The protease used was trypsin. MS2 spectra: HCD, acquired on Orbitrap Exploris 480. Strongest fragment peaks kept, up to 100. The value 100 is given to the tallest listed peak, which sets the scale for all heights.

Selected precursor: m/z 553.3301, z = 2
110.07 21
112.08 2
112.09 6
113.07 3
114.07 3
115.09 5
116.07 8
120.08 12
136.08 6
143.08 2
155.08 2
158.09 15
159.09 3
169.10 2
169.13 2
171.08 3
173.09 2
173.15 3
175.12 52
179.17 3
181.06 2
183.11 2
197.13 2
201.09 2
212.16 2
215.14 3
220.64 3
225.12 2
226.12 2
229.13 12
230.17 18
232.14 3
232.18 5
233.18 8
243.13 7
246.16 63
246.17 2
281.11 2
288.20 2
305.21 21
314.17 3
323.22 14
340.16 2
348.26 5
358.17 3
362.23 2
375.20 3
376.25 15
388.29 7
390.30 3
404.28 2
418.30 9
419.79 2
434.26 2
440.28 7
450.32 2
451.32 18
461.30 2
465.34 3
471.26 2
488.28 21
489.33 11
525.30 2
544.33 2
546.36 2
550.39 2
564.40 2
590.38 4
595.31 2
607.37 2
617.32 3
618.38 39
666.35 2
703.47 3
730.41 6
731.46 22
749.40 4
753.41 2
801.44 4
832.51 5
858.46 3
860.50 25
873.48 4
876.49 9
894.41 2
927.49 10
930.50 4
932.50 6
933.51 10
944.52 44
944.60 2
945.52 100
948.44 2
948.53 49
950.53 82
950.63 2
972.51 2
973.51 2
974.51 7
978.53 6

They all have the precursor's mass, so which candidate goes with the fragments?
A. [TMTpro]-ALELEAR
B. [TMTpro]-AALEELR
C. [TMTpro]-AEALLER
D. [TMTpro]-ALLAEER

Which one? A, [TMTpro]-ALELEAR. The counts of b and y ions that match are 11 for A, 4 for B, 3 for C and 5 for D.

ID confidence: near certain
Fragment ions:
175.12  y1
246.16  y2
375.20  y3
488.28  y4
617.32  y5
730.41  y6
376.25  b1
489.33  b2
618.38  b3
731.46  b4
860.50  b5
158.09  y1-NH3
229.13  y2-NH3
358.17  y3-NH3
471.26  y4-NH3
348.26  a1
590.38  a3
703.47  a4
832.51  a5
544.33  parent-H2O^2
314.17  LEA internal
112.09  imm. R-NH3
305.21  intact tag